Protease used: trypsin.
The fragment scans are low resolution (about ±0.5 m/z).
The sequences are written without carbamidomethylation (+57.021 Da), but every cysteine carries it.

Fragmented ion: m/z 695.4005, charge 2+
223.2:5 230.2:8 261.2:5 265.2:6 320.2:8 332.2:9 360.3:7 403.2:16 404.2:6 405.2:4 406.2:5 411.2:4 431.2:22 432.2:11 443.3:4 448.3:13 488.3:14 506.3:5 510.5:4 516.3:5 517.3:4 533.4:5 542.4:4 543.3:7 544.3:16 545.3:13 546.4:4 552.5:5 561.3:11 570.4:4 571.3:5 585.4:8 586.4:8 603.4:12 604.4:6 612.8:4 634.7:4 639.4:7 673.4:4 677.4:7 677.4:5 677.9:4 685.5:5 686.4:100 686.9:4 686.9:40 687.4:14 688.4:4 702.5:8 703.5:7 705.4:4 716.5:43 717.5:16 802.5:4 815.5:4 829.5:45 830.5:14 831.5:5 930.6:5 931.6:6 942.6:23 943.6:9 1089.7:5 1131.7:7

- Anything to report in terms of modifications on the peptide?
  No, there is none to report.

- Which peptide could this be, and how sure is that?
  QTAFIILDEVIK (firm)

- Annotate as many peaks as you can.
  230.2	b2+
431.2	b4-NH3+
448.3	b4+
488.3	y4+
533.4	a5+
543.3	b5-H2O+
544.3	b5-NH3+
561.3	b5+
585.4	y5-H2O+
586.4	y5-NH3+
603.4	y5+
686.4	precursor-H2O++
716.5	y6+
717.5	y6+ 13C
829.5	y7+
830.5	y7+ 13C
942.6	y8+
943.6	y8+ 13C
1089.7	y9+

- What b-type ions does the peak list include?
  b2, b4 and b5.

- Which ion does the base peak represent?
  The peak at m/z 686.4 is assigned to precursor-H2O++, which represents the whole peptide after loss of water.

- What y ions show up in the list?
  y4, y5, y6, y7, y8 and y9.